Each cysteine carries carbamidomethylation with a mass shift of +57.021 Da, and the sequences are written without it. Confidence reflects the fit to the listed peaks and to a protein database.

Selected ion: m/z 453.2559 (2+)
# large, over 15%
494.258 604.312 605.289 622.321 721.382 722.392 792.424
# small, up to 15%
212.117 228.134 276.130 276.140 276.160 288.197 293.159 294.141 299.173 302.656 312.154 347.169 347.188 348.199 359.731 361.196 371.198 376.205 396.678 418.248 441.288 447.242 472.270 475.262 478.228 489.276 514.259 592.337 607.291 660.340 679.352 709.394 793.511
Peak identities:
276.160	y2+
347.188	y3+
494.258	y4+
622.321	y5+
721.382	y6+
361.196	y6++
792.424	y7+
604.312	y5-H2O+
605.289	y5-NH3+
302.656	y5-H2O++
228.134	internal VQ
299.173	internal AVQ
347.169	internal QFA
475.262	internal QFAK
Candidates, best first: {"IAVQFAKE": "firm, 99%"}
Share of listed intensity explained: 64%
Bond coverage: 6 of 7
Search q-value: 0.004
Organism: Caulobacter vibrioides
Neutral mass: 904.497 Da
Stretches of unproven order: K7-E8

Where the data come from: In terms of species, the sample is from Caulobacter vibrioides NA1000. Digestion was done with trypsin. Spectrometer: timsTOF Pro.